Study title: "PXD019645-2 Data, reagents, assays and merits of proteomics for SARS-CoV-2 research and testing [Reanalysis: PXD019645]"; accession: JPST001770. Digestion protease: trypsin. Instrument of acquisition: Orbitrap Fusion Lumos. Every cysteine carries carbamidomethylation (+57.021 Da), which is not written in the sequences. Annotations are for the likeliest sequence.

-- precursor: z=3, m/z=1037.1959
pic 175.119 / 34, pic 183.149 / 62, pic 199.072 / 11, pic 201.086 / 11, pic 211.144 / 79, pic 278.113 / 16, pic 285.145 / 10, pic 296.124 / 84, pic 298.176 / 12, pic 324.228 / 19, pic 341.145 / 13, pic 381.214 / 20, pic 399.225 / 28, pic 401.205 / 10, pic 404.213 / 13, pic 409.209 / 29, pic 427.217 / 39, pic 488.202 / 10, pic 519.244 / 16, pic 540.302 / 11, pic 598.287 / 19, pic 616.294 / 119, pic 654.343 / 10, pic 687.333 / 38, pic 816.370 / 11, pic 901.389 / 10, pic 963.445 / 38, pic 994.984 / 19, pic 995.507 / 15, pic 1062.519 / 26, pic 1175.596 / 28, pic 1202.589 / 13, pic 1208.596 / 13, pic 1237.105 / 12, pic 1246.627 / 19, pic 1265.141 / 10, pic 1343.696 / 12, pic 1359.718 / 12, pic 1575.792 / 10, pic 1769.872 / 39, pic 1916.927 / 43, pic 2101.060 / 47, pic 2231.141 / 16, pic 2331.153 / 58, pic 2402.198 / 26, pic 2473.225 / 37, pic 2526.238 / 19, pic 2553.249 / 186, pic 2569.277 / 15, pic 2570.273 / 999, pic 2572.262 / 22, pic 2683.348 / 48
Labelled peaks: y1 at 175.119 | y15 at 1769.872 | y16 at 1916.927 | y18 at 2101.060 | y20 at 2331.153 | y21 at 2402.198 | y22 at 2473.225 | y22 2+ at 1237.105 | y23 at 2570.273 | y24 at 2683.348 | b4 at 427.217 | b5 at 540.302 | y23-NH3 at 2553.249 | b2-H2O at 199.072 | b3-H2O at 296.124 | b4-H2O at 409.209 | a4 at 399.225 | internal PL-CO at 183.149 | internal AE at 201.086 | internal PL at 211.144 | internal SPL at 298.176 | internal PLL at 324.228
Putative peptide: ESPLLPAATELAFHTVNCSALNAEELRR
Assignment confidence: 0.90
Competing matches: none in contention
Calculated monoisotopic mass: 3108.5662 Da; Precursor error: -0.1 ppm; Bond coverage: 9 of 27; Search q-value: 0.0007; Order not fixed by the main ion series: E1-L4, T9-E10, L11-A12, H14-R27